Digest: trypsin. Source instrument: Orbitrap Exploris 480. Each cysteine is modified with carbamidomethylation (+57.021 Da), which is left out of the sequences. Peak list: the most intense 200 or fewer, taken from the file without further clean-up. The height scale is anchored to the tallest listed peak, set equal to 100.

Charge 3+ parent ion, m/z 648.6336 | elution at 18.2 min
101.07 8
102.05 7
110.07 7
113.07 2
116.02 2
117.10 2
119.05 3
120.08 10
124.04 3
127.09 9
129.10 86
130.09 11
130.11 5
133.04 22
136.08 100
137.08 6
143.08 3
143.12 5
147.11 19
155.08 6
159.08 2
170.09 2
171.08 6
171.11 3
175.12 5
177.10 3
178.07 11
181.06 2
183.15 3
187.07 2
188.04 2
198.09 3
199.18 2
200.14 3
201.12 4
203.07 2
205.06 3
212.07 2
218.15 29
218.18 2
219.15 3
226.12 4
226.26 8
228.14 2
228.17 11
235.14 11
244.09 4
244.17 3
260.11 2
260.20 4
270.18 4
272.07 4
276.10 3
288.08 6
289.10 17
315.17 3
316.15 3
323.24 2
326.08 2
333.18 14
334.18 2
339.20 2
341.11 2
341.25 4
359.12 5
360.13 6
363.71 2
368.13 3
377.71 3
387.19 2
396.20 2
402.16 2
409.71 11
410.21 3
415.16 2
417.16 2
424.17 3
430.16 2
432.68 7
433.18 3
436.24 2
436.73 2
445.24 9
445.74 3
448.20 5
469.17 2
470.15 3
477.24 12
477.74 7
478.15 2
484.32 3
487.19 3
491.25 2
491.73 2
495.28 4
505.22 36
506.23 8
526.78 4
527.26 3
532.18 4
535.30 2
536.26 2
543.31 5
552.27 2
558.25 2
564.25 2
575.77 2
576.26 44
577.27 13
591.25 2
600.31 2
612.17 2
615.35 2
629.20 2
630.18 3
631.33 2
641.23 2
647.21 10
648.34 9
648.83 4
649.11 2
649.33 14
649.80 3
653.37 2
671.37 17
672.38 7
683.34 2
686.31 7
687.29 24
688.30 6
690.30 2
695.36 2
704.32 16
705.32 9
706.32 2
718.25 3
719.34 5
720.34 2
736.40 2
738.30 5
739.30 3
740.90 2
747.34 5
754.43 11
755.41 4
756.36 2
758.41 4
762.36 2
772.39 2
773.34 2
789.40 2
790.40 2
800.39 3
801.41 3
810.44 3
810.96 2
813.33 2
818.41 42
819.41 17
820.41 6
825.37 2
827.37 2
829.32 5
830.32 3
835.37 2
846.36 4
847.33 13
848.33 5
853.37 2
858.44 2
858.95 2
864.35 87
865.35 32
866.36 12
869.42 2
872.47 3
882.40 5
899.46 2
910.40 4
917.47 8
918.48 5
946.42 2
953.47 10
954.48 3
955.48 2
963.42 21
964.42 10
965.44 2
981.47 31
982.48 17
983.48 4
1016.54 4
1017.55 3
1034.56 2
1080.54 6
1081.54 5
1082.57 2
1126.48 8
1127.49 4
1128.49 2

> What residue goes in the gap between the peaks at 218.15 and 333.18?
The distance between the peaks is 115.03, which fits the residue mass of aspartate (D), 115.03.

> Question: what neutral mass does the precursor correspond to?
1942.879 Da. Working: subtract the proton mass 1.00728 from the m/z, then multiply by 3.

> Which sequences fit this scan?
1. VKLSDAGM[Oxidation]YVCQAGDDAK (99%)

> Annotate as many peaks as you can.
147.11: y1+
218.15: y2+
333.18: y3+
448.20: y4+
505.22: y5+
576.26: y6+
704.32: y7+
864.35: y8+
432.68: y8++
963.42: y9+
1126.48: y10+
228.17: b2+
341.25: b3+
543.31: b5+
671.37: b7+
818.41: b8+
409.71: b8++
981.47: b9+
1080.54: b10+
129.10: y1-H2O+
130.09: y1-NH3+
200.14: y2-H2O+
201.12: y2-NH3+
315.17: y3-H2O+
316.15: y3-NH3+
558.25: y6-H2O+
686.31: y7-H2O+
687.29: y7-NH3+
847.33: y8-NH3+
424.17: y8-NH3++
323.24: b3-H2O+
800.39: b8-H2O+
917.47: b9-CH4SO+
1016.54: b10-CH4SO+
953.47: a9+
159.08: int(DA-CO)
187.07: int(DA)
203.07: int(SD)
205.06: int(GM[Oxidation])
244.09: int(DAG)
260.11: int(VC)
276.10: int(AGM[Oxidation])
288.08: int(GDD)
289.10: int(CQ)
359.12: int(AGDD)
360.13: int(CQA)
368.13: int(GM[Oxidation]Y)
387.19: int(LSDA)
417.16: int(CQAG)
101.07: Q immonium
133.04: C(cam) immonium
136.08: Y immonium
130.11: y1-H2O+ iso1
137.08: Y immonium iso1
219.15: y2+ iso1
334.18: y3+ iso1
433.18: y8++ iso1
506.23: y5+ iso1
577.27: y6+ iso1
688.30: y7-NH3+ iso1
705.32: y7+ iso1
706.32: y7+ iso2
819.41: b8+ iso1
820.41: b8+ iso2
848.33: y8-NH3+ iso1
865.35: y8+ iso1
866.36: y8+ iso2
918.48: b9-CH4SO+ iso1
954.48: a9+ iso1
964.42: y9+ iso1
982.48: b9+ iso1
983.48: b9+ iso2
1017.55: b10-CH4SO+ iso1
1081.54: b10+ iso1
1127.49: y10+ iso1
1128.49: y10+ iso2

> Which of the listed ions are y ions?
y1, y2, y3, y4, y5, y6, y7, y8, y9 and y10.

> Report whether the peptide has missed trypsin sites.
The sequence shows 1: after K2.